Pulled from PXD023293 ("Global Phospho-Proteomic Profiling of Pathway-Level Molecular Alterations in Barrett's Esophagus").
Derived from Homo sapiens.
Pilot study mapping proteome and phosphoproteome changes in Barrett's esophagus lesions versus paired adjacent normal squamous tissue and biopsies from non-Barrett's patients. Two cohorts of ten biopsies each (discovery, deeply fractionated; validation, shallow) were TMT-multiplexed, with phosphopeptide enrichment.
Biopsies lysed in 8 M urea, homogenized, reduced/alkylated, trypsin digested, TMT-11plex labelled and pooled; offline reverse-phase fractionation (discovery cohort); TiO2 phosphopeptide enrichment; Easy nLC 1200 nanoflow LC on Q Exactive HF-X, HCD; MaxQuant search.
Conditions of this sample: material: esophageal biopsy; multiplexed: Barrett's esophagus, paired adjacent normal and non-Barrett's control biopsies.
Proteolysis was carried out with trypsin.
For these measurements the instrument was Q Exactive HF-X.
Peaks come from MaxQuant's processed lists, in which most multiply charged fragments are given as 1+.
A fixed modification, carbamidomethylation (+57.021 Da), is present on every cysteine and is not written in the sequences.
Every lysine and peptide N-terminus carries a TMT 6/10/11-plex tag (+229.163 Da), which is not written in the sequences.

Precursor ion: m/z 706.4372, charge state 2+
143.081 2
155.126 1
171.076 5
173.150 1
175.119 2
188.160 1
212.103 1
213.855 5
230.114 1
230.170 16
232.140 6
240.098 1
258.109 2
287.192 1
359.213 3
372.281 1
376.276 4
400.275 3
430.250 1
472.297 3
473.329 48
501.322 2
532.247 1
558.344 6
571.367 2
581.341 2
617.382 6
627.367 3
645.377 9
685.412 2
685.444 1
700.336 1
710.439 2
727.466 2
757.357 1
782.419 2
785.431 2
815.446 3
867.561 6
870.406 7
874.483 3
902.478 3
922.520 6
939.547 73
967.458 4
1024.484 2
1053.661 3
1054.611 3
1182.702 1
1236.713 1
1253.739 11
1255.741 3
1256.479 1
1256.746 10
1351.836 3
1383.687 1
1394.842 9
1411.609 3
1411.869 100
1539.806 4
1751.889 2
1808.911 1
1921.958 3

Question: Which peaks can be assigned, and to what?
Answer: 376.276: y1 +K; 473.329: y2 +P; 685.412: y4 +PD; 1053.661: y7 +IVR; 359.213: b1 +E; 472.297: b2 +I; 571.367: b3 +V; 727.466: b4 +R; 939.547: b6 +PD; 710.439: b4-NH3; 922.520: b6-NH3; 1411.869: prec; 230.170: cleaved tag

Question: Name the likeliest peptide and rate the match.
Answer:
1. EIVRPDPK: 0.99